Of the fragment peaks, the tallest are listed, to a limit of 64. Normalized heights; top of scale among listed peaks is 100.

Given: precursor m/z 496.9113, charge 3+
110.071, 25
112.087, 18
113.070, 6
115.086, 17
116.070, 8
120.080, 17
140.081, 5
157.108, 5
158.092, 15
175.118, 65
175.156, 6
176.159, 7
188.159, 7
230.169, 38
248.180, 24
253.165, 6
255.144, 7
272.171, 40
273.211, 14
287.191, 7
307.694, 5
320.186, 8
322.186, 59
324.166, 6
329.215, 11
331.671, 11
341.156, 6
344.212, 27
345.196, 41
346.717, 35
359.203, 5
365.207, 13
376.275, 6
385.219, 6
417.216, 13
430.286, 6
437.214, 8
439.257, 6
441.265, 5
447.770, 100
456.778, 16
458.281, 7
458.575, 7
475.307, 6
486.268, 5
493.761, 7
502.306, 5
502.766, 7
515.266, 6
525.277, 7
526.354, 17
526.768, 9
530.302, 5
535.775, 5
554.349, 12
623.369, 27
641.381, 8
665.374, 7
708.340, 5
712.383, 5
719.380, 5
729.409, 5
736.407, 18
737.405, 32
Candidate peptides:
  (+229.16)-DLRDS(+79.97)RDFR [0.99]
Mods: a TMT 6/10/11-plex tag on the N-terminus and phosphorylation on S5
Precursor error: +2.4 ppm
Explained intensity: 34%
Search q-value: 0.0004
Source protein: Nuclear receptor coactivator 5 (NCOA5, Q9HCD5)
Position in protein: 92-100
Organism: Homo sapiens
Observed mass: 1487.712 Da
Residues whose order the peaks leave open: S5-R6
Assignments: 112.087 Imm-R-NH3; 120.080 Imm-F; 157.108 y1-H2O; 158.092 y1-NH3; 175.118 y1; 230.169 cleaved tag; 307.694 b3++; 322.186 y2; 331.671 y5-H3PO4++; 345.196 b1; 365.207 b4++; 385.219 int. LRD; 430.286 a2; 437.214 y3; 458.281 b2; 712.383 b4-NH3; 729.409 b4

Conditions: Species of origin: Homo sapiens. Experimental condition: material: biliary tract cancer cells; strain: KKU-055; time: 30 min; extract: Fe(III)-IMAC phosphopeptide enrichment. Enzyme used for proteolysis: trypsin. Acquisition was done on Q Exactive.